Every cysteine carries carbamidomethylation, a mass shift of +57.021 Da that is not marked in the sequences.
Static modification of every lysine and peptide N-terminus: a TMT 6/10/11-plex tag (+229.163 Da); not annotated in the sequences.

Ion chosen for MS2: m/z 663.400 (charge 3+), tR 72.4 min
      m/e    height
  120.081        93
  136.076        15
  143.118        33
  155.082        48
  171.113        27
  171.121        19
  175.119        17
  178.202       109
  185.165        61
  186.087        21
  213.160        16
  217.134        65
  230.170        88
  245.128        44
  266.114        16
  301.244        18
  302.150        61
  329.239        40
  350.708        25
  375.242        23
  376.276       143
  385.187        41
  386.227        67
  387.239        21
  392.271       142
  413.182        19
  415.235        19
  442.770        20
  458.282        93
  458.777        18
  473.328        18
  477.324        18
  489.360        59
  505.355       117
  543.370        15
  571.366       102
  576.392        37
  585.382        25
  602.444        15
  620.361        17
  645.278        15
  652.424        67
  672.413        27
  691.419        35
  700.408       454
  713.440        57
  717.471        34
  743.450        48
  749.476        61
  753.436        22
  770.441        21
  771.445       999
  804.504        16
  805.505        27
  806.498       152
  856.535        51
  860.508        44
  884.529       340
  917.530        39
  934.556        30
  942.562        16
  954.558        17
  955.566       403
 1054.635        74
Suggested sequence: VEIEAIAVQGP(ox)FIK
Probability correct: 35%
Peak assignments:
376.276	y1
489.360	y2
749.476	y4
375.242	y4++
806.498	y5
934.556	y6
329.239	b1
458.282	b2
571.366	b3
700.408	b4
771.445	b5
884.529	b6
955.566	b7
1054.635	b8
917.530	y6-NH3
753.436	b5-H2O
301.244	a1
543.370	a3
672.413	a4
743.450	a5
856.535	a6
143.118	internal AV-CO
171.113	internal AV
186.087	internal QG
120.081	immonium F
230.170	whole tag

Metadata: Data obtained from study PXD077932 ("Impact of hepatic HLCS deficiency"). Source organism: Mus musculus. Experimental condition: run type: fraction series; material: liver; genotype: Hlcs floxed; time: 24 h fasted; tmt mix: eGFP-injected control and iCre-injected Hlcs liver knockout; fraction: 4. Peptides were generated by digestion with trypsin. Peptides were fragmented with HCD and the spectra were recorded on Orbitrap Fusion Lumos.